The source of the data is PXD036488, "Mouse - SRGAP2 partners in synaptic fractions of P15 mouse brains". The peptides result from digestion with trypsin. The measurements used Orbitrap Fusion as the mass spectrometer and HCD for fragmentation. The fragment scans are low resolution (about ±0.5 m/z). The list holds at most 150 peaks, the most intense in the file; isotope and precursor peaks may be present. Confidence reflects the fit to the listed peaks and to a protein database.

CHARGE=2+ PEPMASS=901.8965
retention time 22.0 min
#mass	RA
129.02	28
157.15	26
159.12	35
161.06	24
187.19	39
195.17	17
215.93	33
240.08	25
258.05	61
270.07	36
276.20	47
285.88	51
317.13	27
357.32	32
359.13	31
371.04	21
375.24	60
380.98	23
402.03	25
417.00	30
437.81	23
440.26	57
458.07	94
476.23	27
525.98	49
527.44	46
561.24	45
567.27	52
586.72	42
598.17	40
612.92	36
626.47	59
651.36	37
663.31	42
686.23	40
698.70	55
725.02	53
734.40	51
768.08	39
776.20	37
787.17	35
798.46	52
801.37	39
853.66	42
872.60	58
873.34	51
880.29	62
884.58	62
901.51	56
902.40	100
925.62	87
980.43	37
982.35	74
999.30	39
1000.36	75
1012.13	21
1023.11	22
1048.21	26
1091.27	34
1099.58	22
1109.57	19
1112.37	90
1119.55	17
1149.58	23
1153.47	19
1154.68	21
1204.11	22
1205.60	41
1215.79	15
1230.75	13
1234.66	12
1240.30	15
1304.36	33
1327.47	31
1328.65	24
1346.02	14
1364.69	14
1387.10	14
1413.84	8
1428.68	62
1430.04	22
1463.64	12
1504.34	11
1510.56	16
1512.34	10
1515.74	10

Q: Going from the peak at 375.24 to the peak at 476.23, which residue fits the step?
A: Subtraction gives 100.99, which matches the residue mass of threonine (T) (101.05).

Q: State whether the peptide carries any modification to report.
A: Yes, the peptide bears oxidation on M14.

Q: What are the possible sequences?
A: STSVTSQISNGSHM[Oxidation]SYT [0.99]

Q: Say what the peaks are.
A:
1112.37,y10
1428.68,y13
375.24,b4
798.46,y7
276.20,b3
999.30,y9
357.32,b4-18
1327.47,y12
476.23,b5
1328.65,y12 iso1
161.06,a2
1149.58,b12

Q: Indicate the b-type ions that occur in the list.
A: b3, b4, b5 and b12.